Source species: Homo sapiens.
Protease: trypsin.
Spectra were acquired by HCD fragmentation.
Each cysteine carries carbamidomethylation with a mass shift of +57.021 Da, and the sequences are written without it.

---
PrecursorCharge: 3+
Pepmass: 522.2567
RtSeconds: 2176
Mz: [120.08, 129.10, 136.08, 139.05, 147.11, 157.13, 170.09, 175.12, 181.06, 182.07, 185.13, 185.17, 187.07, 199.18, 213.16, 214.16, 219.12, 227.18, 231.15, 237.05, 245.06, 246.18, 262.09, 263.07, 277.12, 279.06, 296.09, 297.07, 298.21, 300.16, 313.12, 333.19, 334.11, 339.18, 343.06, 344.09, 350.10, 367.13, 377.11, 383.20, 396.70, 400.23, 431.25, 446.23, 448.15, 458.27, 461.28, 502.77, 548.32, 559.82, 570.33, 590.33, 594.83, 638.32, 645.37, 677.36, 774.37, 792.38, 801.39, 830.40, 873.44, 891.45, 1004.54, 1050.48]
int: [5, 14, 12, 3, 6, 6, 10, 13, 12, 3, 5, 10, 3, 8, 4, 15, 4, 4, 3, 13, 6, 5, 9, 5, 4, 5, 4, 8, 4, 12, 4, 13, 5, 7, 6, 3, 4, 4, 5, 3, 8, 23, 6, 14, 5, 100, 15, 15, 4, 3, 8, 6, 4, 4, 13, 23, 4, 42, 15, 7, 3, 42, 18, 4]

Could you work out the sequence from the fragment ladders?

The precursor's neutral mass is 1563.748 Da, given m/z 522.2567 and charge 3+.

The y ions, taken from the C-terminus, build up from water plus a proton (19.018):
y1 175.12: +156.10 = R
y3 333.19: +158.07 = perhaps A + S, or G + T (order unknown)
y4 461.28: +128.09 = K
y5 590.33: +129.05 = E
y6 677.36: +87.03 = S
y7 792.38: +115.02 = D
y8 891.45: +99.07 = V
y9 1004.54: +113.09 = L/I
Last y ion to MH+: 560.22 = a gap that this step does not resolve

b ions: N-terminus first, starting mass one proton (1.007):
b2 262.09: +261.08 = perhaps C(+57.02) + T, or M(+15.99) + N (order unknown)
b3 377.11: +115.02 = D
b4 448.15: +71.04 = A

From b 448.15, y 1004.54 and the neutral mass: 113.07 = L/I

Result: [261.08 Da]DALLVDSEK[158.07 Da]R, incomplete where a mass is shown. L stands for leucine or isoleucine, which have the same mass.

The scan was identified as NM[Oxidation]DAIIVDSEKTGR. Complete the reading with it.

261.08 Da is NM[Oxidation], whose residues add up to 261.078.
158.07 Da is TG, whose residues add up to 158.069.
Calculated mass 1563.756 Da; observed 1563.748 Da.

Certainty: 90%
Fragment matches: 175.12 (y1) | 231.15 (y4^2+) | 245.06 (b2-17) | 262.09 (b2) | 298.21 (internal AII) | 300.16 (internal DAI) | 313.12 (b3-64) | 333.19 (y3) | 334.11 (internal M[Oxidation]DA) | 339.18 (y6^2+) | 377.11 (b3) | 396.70 (y7^2+) | 446.23 (y8^2+) | 448.15 (b4) | 461.28 (y4) | 502.77 (y9^2+) | 590.33 (y5) | 594.83 (y11^2+) | 677.36 (y6) | 774.37 (y7-18) | 792.38 (y7) | 873.44 (y8-18) | 891.45 (y8) | 1004.54 (y9)